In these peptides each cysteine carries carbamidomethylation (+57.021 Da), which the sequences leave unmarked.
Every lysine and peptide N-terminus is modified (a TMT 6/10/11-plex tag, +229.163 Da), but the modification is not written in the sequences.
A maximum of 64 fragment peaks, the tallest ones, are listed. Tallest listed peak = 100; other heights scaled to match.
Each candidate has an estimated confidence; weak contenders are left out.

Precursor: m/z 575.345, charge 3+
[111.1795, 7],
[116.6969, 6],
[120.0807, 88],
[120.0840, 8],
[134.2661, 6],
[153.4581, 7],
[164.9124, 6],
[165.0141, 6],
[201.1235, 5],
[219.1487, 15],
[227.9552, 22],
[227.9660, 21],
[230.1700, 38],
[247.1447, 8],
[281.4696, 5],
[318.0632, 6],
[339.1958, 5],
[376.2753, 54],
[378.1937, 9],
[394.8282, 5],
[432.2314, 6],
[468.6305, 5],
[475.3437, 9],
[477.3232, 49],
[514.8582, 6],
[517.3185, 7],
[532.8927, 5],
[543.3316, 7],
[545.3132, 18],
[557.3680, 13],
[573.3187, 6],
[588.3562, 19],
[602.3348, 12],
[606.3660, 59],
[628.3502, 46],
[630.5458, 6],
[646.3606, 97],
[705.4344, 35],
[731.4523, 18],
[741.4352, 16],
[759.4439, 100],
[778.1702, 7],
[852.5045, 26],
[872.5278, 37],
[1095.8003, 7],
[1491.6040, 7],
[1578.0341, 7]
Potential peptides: {"DSLTLIFVETK": "99%"}
Formula: C74[13C]8H136N14[15N]2O23; Calculated monoisotopic mass: 1723.0173 Da; Share of listed intensity explained: 77%; Neutral mass: 1723.013 Da; Order not shown by the fragments: D1-S2
Ions assigned: 120.0807 [imm(F)]; 201.1235 [SL internal]; 219.1487 [FV-CO internal]; 230.1700 [whole tag]; 247.1447 [FV internal]; 376.2753 [y1]; 432.2314 [b2]; 477.3232 [y2]; 517.3185 [a3]; 545.3132 [b3]; 588.3562 [y3-H2O]; 606.3660 [y3]; 628.3502 [b4-H2O]; 646.3606 [b4]; 705.4344 [y4]; 731.4523 [a5]; 741.4352 [b5-H2O]; 759.4439 [b5]; 852.5045 [y5]; 872.5278 [b6]

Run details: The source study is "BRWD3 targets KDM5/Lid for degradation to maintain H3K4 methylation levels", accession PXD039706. Sample: Drosophila melanogaster. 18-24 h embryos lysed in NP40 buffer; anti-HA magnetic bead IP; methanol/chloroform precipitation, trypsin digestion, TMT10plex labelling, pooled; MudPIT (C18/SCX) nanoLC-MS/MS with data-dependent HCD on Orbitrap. Sample details: material: embryos; time: 18-24 h after egg laying; extract: anti-HA immunoprecipitation; mixed conditions: BRWD3-HA IP and Oregon-R control IP, 3 replicates each. The sample was digested using trypsin. MS instrument: Orbitrap Fusion | fragmentation: HCD.